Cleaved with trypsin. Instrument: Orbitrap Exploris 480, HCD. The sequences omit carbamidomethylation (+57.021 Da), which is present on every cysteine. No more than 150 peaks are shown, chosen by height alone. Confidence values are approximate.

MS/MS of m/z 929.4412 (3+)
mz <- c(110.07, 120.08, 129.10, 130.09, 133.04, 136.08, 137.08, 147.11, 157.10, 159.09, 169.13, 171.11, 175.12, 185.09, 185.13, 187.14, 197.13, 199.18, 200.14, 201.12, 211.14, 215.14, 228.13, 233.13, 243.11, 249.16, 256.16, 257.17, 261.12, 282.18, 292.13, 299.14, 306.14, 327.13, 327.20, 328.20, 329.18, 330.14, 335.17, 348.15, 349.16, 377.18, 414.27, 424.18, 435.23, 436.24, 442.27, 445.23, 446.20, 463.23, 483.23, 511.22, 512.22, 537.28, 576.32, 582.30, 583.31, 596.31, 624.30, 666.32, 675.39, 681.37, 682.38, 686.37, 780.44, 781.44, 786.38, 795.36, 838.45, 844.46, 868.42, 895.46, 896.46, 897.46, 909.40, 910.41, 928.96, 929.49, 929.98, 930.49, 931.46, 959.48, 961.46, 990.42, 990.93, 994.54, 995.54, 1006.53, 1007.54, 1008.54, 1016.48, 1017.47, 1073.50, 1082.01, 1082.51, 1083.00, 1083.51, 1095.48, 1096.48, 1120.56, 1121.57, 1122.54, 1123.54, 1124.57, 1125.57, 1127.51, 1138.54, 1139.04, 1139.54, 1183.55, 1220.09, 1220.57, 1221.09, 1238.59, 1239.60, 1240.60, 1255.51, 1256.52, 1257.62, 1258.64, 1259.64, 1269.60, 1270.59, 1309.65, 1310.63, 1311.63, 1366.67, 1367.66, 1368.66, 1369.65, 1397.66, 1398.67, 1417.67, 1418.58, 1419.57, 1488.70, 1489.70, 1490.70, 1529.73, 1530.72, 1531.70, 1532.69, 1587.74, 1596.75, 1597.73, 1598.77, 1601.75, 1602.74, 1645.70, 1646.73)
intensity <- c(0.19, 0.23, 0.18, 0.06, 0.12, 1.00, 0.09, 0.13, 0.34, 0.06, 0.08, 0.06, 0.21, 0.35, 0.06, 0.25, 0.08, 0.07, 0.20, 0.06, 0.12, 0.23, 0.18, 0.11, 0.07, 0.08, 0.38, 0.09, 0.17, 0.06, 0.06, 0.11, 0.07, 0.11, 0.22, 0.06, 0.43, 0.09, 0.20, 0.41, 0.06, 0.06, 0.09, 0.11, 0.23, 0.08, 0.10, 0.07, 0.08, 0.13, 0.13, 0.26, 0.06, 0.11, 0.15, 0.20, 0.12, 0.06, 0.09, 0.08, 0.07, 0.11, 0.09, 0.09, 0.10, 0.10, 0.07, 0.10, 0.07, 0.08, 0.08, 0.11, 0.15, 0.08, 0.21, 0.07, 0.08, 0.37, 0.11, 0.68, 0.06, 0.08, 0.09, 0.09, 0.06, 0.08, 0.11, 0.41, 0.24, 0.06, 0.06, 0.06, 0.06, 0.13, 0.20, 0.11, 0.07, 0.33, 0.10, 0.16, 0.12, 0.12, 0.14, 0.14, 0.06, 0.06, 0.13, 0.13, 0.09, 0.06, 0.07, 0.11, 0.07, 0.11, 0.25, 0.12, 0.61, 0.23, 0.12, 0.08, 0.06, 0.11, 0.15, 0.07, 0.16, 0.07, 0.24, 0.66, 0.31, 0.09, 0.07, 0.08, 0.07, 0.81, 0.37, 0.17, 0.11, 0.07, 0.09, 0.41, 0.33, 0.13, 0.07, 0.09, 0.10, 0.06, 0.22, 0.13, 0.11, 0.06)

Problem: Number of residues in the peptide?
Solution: Number of residues: 24.

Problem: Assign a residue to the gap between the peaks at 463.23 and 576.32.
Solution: The gap is 113.09, which matches leucine or isoleucine (L/I), residue mass 113.08.

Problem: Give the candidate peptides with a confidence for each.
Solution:
- SPYYINQADFVACHNPAYVIQGMK, probability 99%

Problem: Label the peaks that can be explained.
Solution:
147.11,y1
335.17,y3
463.23,y4
576.32,y5
675.39,y6
838.45,y7
1006.53,y9
1120.56,y10
1257.62,y11
1417.67,y12
1488.70,y13
1587.74,y14
1082.01,y19++
1138.54,y20++
1220.09,y21++
185.09,b2
348.15,b3
511.22,b4
624.30,b5
1369.65,b12
129.10,y1-H2O
130.09,y1-NH3
261.12,y2-NH3
446.20,y4-NH3
1016.48,y18-NH3++
1073.50,y19-NH3++
330.14,b3-H2O
157.10,a2
596.31,a5
349.16,int HNP
424.18,int PYY
110.07,imm H
120.08,imm F
133.04,imm C(cam)
136.08,imm Y
137.08,imm Y isotope
512.22,b4 isotope
1007.54,y9 isotope
1008.54,y9 2nd isotope
1082.51,y19++ isotope
1121.57,y10 isotope
1139.04,y20++ isotope
1139.54,y20++ 2nd isotope
1489.70,y13 isotope
1490.70,y13 2nd isotope
Likely also present: TLNIYCWNEEFQSR, charge 2, m/z 930.42; its peaks: y1 175.12, b2 215.14, b3 329.18, b4 442.27, y4 537.28, y5 666.32, y6 795.36, y7 909.40, y8 1095.48, y9 1255.51, y10 1418.58, y12 1645.70